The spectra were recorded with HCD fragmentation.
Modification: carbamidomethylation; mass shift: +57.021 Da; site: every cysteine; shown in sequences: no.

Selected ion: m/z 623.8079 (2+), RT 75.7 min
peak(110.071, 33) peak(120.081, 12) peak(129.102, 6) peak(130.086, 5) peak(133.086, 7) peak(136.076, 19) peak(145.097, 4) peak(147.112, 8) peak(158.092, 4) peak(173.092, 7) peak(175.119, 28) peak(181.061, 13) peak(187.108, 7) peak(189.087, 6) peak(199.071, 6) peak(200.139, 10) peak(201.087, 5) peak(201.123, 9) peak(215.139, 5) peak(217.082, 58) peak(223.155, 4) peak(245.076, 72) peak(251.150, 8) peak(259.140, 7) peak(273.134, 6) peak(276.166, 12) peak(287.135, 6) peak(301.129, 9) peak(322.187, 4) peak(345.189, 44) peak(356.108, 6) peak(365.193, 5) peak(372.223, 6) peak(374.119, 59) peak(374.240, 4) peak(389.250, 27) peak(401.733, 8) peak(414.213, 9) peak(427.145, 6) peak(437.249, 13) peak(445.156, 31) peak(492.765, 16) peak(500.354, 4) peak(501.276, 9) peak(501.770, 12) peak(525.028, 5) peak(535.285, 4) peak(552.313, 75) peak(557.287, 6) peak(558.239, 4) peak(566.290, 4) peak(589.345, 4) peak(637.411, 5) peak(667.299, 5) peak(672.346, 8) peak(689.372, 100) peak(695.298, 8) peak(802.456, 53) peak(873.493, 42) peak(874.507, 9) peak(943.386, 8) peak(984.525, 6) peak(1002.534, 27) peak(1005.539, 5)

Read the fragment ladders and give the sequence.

The precursor, m/z 623.8079 with charge state 2+, has neutral mass 1245.601 Da.

y ions, from the C-terminus, starting at water plus a proton (19.018):
y1 175.119: +156.101 = R
y2 276.166: +101.047 = T
y3 389.250: +113.084 = L/I
y4 552.313: +163.063 = Y
y5 689.372: +137.059 = H
y6 802.456: +113.084 = L/I
y7 873.493: +71.037 = A
y8 1002.534: +129.041 = E
Gap between the last y ion and the whole peptide (MH+): 244.07 = possibly D + E, or M(+15.99) + P (order not shown)

b series from the N-terminal end, starting value H+ (1.007):
b2 245.076: +244.069 = possibly D + E, or M(+15.99) + P (order not shown)
b3 374.119: +129.043 = E
b4 445.156: +71.037 = A
b5 558.239: +113.083 = L/I
b6 695.298: +137.059 = H

That gives [244.069 Da]EALHYLTR; these steps do not settle the rest. Any L could be I.

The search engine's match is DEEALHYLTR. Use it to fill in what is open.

Gap 244.069 -> DE (244.070)
Calculated mass 1245.599 Da; observed 1245.601 Da.

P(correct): 0.99
Marked peaks:
110.071 imm H
136.076 imm Y
158.092 y1-NH3
173.092 internal EA-CO
175.119 y1
201.087 internal EA
215.139 internal LT
217.082 a2
223.155 internal LH-CO
245.076 b2
251.150 internal LH
259.140 y2-NH3
273.134 internal HY-CO
276.166 y2
301.129 internal HY
322.187 internal ALH
345.189 y5++
356.108 b3-H2O
372.223 y3-NH3
374.119 b3
389.250 y3
401.733 y6++
414.213 internal LHY
427.145 b4-H2O
437.249 y7++
445.156 b4
492.765 y8-H2O++
501.770 y8++
535.285 y4-NH3
552.313 y4
557.287 y9-H2O++
558.239 b5
566.290 y9++
667.299 a6
672.346 y5-NH3
689.372 y5
695.298 b6
802.456 y6
873.493 y7
984.525 y8-H2O
1002.534 y8